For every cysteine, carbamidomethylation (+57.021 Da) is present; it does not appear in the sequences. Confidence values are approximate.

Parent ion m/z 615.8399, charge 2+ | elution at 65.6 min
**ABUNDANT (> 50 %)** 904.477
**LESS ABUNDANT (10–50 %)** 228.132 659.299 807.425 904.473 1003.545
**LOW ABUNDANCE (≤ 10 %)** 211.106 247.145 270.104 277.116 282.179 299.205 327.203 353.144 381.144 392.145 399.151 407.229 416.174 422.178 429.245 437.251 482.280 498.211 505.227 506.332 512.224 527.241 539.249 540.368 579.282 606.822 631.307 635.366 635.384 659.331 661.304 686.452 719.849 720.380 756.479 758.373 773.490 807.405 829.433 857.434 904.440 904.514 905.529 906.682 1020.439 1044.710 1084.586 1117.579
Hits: {"INVPGDEFLVK": 0.99}
PTMs: none
Molecular formula: C57H91N13O17
Monoisotopic mass: 1229.6656 Da
Neutral mass: 1229.665 Da
Fragment annotation:
y8: 904.477
y9: 1003.545
b2: 228.132
internal PGDEFL: 659.299
y7: 807.425
b3: 327.203
y10: 1117.579
y4: 506.332
internal PGDE: 399.151
a3: 299.205
internal DEF: 392.145
internal EF: 277.116
internal DEFL: 505.227
b2-NH3: 211.106
b6-NH3: 579.282
b10: 1084.586
y5: 635.384
b4-NH3: 407.229

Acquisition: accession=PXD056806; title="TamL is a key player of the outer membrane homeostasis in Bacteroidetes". Derived from Flavobacterium johnsoniae. Digestion was done with trypsin. Acquisition instrument: timsTOF Pro.